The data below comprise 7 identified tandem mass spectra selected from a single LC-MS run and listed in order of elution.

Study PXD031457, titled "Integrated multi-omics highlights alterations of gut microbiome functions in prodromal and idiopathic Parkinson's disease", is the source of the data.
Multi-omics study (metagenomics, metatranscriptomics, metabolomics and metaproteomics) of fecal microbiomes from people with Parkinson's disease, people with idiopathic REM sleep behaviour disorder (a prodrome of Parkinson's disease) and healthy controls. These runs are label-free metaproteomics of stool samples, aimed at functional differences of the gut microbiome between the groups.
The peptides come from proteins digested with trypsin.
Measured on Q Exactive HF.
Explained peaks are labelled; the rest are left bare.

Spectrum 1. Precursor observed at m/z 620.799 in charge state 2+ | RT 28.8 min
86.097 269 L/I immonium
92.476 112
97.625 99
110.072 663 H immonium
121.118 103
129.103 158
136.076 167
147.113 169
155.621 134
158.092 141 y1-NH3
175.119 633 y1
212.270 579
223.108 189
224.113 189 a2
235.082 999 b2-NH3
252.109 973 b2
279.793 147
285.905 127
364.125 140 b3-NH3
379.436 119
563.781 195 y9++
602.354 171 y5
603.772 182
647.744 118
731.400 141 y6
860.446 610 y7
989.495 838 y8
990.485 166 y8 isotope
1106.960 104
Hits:
#1 NHEEEVNTLR 98%
Chemical formula: C50H81N17O20
Calculated monoisotopic mass: 1239.5844 Da
Cleavages seen: 6 of 9

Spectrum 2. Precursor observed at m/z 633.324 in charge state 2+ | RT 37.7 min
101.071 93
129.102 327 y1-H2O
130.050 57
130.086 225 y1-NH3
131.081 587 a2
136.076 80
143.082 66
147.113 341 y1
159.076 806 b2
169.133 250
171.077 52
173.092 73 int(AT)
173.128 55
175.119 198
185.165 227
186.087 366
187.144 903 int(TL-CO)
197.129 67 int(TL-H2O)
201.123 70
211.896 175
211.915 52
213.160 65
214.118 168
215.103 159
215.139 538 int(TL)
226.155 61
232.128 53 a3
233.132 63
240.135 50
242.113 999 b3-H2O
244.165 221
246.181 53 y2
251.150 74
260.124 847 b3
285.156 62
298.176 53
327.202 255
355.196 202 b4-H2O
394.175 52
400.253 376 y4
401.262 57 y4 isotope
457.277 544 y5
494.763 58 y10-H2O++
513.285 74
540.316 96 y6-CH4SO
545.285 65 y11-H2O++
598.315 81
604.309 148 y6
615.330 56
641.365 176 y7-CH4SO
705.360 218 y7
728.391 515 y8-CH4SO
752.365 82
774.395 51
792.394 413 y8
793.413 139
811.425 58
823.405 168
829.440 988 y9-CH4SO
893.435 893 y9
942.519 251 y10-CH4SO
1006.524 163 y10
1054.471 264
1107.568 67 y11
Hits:
#1 SATLTSTM[Oxidation]GPGVK 99%
Chemical formula: C52H92N14O20S
Calculated monoisotopic mass: 1264.6333 Da
Cleavages seen: 10 of 12

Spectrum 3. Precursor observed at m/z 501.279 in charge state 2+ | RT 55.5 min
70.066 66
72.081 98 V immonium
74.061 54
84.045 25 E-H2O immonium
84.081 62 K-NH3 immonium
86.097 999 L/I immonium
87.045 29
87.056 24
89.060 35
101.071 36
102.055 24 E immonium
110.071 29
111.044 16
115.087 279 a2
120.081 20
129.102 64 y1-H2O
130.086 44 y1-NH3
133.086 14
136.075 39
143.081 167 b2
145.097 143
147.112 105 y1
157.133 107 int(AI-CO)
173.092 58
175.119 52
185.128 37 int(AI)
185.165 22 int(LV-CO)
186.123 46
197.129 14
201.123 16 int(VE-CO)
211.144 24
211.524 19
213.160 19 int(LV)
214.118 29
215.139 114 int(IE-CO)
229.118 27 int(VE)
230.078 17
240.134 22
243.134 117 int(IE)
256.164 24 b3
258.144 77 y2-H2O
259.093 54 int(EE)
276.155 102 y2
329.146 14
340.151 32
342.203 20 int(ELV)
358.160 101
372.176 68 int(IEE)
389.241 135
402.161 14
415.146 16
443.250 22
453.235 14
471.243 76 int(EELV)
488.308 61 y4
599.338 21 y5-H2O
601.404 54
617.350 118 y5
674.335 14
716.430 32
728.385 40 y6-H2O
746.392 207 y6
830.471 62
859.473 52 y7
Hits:
#1 AAIEELVEK 95%
Chemical formula: C44H76N10O16
Calculated monoisotopic mass: 1000.5441 Da
Cleavages seen: 6 of 8

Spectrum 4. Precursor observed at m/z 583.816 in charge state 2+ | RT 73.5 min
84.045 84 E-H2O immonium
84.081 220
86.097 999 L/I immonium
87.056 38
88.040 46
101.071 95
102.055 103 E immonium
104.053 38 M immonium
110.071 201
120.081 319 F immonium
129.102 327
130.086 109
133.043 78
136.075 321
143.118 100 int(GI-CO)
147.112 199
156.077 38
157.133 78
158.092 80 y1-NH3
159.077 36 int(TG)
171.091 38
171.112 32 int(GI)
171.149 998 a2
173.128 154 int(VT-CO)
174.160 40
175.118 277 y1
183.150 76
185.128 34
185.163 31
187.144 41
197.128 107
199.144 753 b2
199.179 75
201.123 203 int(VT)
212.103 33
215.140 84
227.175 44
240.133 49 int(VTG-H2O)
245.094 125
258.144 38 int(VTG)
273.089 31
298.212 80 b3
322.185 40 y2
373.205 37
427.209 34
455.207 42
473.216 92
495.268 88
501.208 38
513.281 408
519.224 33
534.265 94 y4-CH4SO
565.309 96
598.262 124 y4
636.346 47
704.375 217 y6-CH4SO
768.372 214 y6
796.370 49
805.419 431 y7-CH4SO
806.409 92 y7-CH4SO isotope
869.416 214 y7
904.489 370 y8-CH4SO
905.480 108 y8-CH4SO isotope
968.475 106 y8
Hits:
#1 VVVTGIEM[Oxidation]FR 99%
Chemical formula: C52H87N13O15S
Calculated monoisotopic mass: 1165.6165 Da
Cleavages seen: 6 of 9

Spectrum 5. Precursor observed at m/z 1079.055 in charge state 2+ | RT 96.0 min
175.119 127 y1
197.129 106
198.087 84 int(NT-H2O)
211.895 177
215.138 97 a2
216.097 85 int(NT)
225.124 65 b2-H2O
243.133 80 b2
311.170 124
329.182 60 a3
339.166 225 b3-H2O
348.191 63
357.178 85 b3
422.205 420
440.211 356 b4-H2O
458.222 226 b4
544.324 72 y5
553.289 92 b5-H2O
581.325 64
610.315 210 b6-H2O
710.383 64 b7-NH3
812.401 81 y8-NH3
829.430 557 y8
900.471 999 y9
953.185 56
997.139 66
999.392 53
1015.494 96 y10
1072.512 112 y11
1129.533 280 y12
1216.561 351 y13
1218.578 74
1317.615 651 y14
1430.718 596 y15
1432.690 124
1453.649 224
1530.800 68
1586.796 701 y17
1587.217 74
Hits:
#1 EINTIGVLTSGGDAPGMNAAIR 99%
Chemical formula: C90H153N27O32S
Calculated monoisotopic mass: 2156.0896 Da
Cleavages seen: 14 of 21

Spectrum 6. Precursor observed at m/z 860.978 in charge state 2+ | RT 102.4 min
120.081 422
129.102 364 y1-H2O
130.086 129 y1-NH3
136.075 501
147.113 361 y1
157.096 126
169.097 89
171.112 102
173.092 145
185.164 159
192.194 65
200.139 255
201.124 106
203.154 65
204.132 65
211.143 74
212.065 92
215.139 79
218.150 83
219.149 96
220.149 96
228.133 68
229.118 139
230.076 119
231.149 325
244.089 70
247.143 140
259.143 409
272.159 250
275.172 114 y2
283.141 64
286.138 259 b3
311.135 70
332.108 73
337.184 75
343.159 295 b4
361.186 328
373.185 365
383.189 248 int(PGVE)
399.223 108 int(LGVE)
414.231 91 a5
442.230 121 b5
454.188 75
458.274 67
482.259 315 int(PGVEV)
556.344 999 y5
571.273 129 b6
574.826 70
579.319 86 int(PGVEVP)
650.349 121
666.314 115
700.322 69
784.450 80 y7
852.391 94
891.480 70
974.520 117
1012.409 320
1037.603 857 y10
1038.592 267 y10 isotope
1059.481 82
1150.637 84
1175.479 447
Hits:
#1 GDLGVEIPGVEVPAIQK 98%
Chemical formula: C77H129N19O25
Calculated monoisotopic mass: 1719.9407 Da
Cleavages seen: 9 of 16

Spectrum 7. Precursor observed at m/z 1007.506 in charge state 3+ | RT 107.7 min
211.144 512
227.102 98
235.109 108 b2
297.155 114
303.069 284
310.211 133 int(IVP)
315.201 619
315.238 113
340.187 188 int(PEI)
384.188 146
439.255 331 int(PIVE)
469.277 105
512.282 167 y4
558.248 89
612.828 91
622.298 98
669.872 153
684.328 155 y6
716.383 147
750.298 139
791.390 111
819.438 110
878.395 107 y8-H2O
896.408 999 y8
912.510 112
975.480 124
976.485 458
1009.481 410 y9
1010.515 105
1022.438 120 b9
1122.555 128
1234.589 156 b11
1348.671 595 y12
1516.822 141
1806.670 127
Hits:
#1 YASIC[Carbamidomethyl]QQNGIVPIVEPEILPDGDHDLK 90%
Chemical formula: C133H210N34O44S
Calculated monoisotopic mass: 3019.4961 Da
Cleavages seen: 8 of 26